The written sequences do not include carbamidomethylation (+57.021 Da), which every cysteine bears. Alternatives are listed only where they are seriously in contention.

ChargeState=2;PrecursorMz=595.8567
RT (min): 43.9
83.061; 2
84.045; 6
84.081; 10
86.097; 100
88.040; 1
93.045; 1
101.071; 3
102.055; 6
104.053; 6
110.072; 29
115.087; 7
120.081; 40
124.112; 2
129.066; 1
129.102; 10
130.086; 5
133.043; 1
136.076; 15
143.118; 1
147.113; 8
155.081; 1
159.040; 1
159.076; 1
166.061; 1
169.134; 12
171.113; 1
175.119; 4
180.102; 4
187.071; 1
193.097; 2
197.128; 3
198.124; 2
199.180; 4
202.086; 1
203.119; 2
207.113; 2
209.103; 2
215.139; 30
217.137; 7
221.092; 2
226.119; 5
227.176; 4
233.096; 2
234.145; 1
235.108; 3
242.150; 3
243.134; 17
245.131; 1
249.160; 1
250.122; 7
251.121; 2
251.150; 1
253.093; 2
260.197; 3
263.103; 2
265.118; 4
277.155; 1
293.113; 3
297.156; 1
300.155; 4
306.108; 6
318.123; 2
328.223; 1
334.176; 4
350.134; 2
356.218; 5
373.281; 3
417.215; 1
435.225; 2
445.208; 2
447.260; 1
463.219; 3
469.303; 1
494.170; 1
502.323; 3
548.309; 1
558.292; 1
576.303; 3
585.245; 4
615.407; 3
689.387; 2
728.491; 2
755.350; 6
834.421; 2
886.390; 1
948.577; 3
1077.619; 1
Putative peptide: IEGYIIELLK [very high]
Modifications: none
Elemental formula: C57H95N11O16
Mass error: +2.5 ppm
Share of listed intensity explained: 58%
Backbone bonds with an ion: 9 of 9
Fragment annotation: immonium L/I at 86.097; a2 at 215.139; b2 at 243.134; immonium Y at 136.076; immonium K-17 at 84.081; y1-18 at 129.102; y1 at 147.113; immonium E at 102.055; immonium E-18 at 84.045; int. IIE at 356.218; y1-17 at 130.086; b3 at 300.155; int. GYI at 334.176; int. II-28 at 199.180; int. II at 227.176; y2 at 260.197; y3 at 373.281; b5 at 576.303; y8 at 948.577; y4 at 502.323; b4 at 463.219; y5 at 615.407; int. EGY at 350.134; a4 at 435.225; y6 at 728.491; int. GY at 221.092; int. GY-28 at 193.097; b6 at 689.387; b4-18 at 445.208; int. EG at 187.071; int. GYII at 447.260; int. IIEL at 469.303; int. YI-28 at 249.160; b5-18 at 558.292; y9 at 1077.619; int. EG-28 at 159.076; int. YI at 277.155; a5 at 548.309

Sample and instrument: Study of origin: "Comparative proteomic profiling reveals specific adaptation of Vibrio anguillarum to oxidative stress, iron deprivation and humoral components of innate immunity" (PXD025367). The sample: organism: Vibrio anguillarum. The protease used was trypsin. The fragmentation method was HCD, and the measurements were made on Q Exactive.